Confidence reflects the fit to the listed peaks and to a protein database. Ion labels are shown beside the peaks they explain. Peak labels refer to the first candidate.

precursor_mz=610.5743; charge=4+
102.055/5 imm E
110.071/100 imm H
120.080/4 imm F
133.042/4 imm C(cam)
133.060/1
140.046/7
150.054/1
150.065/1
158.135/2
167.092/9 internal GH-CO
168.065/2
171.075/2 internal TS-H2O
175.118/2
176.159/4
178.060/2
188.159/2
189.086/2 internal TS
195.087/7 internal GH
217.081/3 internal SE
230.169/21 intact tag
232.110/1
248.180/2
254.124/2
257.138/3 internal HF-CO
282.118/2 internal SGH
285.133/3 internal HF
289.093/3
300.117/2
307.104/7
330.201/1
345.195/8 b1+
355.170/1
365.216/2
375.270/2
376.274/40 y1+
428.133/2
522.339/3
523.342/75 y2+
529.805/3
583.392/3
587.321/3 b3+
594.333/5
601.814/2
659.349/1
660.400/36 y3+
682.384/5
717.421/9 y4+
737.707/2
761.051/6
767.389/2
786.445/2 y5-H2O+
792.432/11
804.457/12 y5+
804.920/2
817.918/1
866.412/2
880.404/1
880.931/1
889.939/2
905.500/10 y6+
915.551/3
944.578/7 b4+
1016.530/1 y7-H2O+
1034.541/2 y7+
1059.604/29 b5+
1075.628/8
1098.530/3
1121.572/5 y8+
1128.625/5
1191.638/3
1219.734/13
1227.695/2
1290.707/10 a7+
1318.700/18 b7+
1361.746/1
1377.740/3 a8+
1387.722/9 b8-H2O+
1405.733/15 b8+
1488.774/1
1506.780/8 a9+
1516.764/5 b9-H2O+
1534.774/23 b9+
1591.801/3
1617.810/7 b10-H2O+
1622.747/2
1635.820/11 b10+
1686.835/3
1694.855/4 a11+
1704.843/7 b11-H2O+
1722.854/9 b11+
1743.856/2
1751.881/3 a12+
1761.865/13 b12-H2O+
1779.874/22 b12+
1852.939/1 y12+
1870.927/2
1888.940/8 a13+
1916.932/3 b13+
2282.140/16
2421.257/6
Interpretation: (tmt)-DLEK(tmt)DC(cam)VSETSGHFK(tmt)
P(correct): 99%
PTMs: a TMT 6/10/11-plex tag on the N-terminus, a TMT 6/10/11-plex tag on K4, carbamidomethylation on C6 and a TMT 6/10/11-plex tag on K15
Chemical formula: C97[13C]12H174N23[15N]3O34S
Calculated mass: 2438.2720 Da
Precursor error: -1.6 ppm
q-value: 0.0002
From protein: Annexin (NEMVEDRAFT_v1g195888, A7T6G0)
Protein positions: 109-123
Precursor neutral mass: 2438.268 Da
Order taken from the database: L2-E3, C6-V7

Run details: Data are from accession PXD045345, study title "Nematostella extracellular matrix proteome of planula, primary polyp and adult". The sample originates from Nematostella vectensis. Experimental condition: material: decellularized mesoglea (extracellular matrix). For digestion, trypsin was used. The spectra were recorded on Q Exactive.